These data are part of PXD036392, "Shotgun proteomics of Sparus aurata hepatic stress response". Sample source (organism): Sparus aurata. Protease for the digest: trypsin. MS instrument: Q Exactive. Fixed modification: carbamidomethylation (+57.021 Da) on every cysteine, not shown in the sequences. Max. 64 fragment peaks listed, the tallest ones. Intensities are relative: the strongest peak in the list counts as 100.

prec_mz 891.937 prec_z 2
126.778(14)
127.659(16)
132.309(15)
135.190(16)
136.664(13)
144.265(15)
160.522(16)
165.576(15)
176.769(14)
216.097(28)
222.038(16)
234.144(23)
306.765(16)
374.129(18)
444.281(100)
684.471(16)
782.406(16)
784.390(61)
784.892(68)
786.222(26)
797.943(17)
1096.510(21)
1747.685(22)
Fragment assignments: 234.144 y2 | 444.281 y4 | 784.390 y14 2+ | 216.097 b2 | 784.892 y14 2+ isotope
Call: TNPPQDEGWNTVPISK
Confidence: uncertain
Measured neutral mass: 1781.859 Da